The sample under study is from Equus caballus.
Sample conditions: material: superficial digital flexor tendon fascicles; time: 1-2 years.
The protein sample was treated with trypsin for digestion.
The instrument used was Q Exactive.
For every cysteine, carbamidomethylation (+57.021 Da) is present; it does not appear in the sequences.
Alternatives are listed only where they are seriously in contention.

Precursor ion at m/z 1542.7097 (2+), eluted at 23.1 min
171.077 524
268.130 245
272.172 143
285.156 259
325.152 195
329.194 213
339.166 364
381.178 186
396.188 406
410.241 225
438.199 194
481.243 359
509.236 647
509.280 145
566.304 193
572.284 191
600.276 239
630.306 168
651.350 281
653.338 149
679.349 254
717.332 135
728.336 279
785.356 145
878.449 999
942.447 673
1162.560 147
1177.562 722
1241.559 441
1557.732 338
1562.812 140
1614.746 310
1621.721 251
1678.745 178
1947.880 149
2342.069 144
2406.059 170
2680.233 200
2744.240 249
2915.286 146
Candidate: GLP[Oxidation]GPP[Oxidation]GAP[Oxidation]GPQGFQGPPGEP[Oxidation]GEPGASGP[Oxidation]MGPR (prob. 0.20); else GLP[Oxidation]GPP[Oxidation]GAP[Oxidation]GPQGFQGPPGEP[Oxidation]GEPGASGPM[Oxidation]GPR (prob. 0.15); else none of these (prob. 0.65)
Marked peaks, assuming the first:
272.17 → y2
329.19 → y3
630.31 → y6
717.33 → y7
942.45 → y10
1241.56 → y13
1621.72 → y17
1678.75 → y18
2406.06 → y25
2744.24 → y29
679.35 → b8
651.35 → a8
268.13 → P[Oxidation]GP internal
325.15 → GPP[Oxidation]G internal
339.17 → PP[Oxidation]GA internal
381.18 → P[Oxidation]GPP[Oxidation] internal
396.19 → P[Oxidation]GPQ internal
438.20 → P[Oxidation]GPP[Oxidation]G internal
509.24 → P[Oxidation]GPP[Oxidation]GA internal
600.28 → P[Oxidation]GPQGF internal